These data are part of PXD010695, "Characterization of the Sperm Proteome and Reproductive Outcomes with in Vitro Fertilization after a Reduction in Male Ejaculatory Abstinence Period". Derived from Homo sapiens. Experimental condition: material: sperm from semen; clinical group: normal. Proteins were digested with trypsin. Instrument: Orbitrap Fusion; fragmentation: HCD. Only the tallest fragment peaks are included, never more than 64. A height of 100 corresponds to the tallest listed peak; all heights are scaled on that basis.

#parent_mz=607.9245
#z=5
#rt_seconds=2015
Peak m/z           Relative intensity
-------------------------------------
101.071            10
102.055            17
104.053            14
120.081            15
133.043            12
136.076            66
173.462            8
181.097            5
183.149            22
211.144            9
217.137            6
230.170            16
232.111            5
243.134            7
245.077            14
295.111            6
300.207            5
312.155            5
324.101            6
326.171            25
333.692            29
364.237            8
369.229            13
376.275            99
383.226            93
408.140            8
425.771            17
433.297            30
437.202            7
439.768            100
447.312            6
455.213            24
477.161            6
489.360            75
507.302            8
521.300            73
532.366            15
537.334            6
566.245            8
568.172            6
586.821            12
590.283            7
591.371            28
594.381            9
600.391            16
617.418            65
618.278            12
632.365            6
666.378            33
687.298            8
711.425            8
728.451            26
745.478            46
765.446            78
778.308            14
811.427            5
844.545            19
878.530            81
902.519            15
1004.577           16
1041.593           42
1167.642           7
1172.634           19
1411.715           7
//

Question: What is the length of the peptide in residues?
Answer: Peptide length = 21 residues.

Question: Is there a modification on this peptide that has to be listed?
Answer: Yes, namely a TMT 6/10/11-plex tag on the N-terminus, carbamidomethylation on C16 and a TMT 6/10/11-plex tag on K21.

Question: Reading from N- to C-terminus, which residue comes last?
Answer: That is lysine (K).

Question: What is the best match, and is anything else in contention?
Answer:
1. [TMT6plex]-HGLEVIYMIEPIDEYC[Carbamidomethyl]VQQLK[TMT6plex]: near certain, 99%

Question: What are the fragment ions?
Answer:
immonium Q	101.071
immonium E	102.055
immonium M	104.053
immonium C(cam)	133.043
immonium Y	136.076
internal PI-CO	183.149
internal PI	211.144
tag ion	230.170
internal LE	243.134
internal DE	245.077
internal YM	295.111
internal YC[Carbamidomethyl]	324.101
internal PID	326.171
b4^2	333.692
y1	376.275
b5^2	383.226
internal DEY	408.140
b6^2	439.768
internal EPID	455.213
y2	489.360
b7^2	521.300
b3	537.334
internal DEYC[Carbamidomethyl]	568.172
b8^2	586.821
y3-NH3	600.391
y3	617.418
internal PIDEY	618.278
b4	666.378
y4-NH3	728.451
y4	745.478
b5	765.446
internal PIDEYC[Carbamidomethyl]	778.308
y11^2	811.427
y5	844.545
b6	878.530
y6	1004.577
b7	1041.593
y7	1167.642
b8	1172.634
y9	1411.715

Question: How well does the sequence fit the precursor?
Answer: Calc. m/z 607.9255, error -1.7 ppm.

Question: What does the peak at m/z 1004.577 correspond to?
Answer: Peak at m/z 1004.577, assigned y6: the last 6 residues (CVQQLK), charge 1+.

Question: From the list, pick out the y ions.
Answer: y1, y2, y3, y4, y5, y6, y7, y9 and y11.